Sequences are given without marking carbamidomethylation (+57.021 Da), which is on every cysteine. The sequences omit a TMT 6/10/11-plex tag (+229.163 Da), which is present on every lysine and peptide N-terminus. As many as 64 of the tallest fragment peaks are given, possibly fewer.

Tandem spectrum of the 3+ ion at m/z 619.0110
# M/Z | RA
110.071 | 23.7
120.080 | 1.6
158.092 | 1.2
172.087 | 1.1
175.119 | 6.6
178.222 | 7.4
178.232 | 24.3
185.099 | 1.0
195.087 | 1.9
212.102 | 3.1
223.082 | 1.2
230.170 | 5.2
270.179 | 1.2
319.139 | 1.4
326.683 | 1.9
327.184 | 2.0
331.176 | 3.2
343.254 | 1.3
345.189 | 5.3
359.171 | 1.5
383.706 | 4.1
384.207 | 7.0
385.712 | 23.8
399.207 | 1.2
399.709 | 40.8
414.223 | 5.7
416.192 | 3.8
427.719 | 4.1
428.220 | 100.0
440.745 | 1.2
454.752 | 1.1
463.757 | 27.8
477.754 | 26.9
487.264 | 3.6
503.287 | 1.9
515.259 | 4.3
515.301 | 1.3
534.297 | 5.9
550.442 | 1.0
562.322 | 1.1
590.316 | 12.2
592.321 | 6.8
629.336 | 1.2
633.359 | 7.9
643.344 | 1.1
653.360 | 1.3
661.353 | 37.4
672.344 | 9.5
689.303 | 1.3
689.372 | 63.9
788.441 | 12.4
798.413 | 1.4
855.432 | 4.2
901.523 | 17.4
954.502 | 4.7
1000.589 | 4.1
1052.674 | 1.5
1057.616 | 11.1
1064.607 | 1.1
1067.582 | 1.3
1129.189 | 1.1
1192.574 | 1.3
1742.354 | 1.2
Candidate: LCSAHGVLVPGGFGVR
Assignment confidence: 99%
Mods: only the fixed ones
Chemical formula: C80[13C]4H136N23[15N]O21S
Calculated monoisotopic mass: 1854.0137 Da
Matched intensity: 76%
Protein match: CTP synthase (Ctps1, A0ABK0L143)
Position in protein: 373-388
Protein's organism: Rattus norvegicus
Order not shown by the fragments: G11-V15
Assigned peaks: 175.12 is y1, 592.32 is y6, 689.37 is y7, 345.19 is y7 2+, 788.44 is y8, 901.52 is y9, 1000.59 is y10, 1057.62 is y11, 633.36 is y13 2+, 343.25 is b1, 503.29 is b2, 590.32 is b3, 661.35 is b4, 798.41 is b5, 399.71 is b5 2+, 855.43 is b6, 428.22 is b6 2+, 954.50 is b7, 477.75 is b7 2+, 1067.58 is b8, 534.30 is b8 2+, 158.09 is y1-NH3, 672.34 is y7-NH3, 643.34 is b4-H2O, 562.32 is a3, 195.09 is HG internal, 212.10 is PGG internal, 270.18 is GVL internal, 319.14 is GGFG internal, 359.17 is PGGF internal, 416.19 is PGGFG internal, 515.26 is PGGFGV internal, 110.07 is imm. H, 120.08 is imm. F, 230.17 is intact tag

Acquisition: Sample source (organism): Rattus norvegicus. enzyme=trypsin. Spectra were recorded on Q Exactive using HCD fragmentation.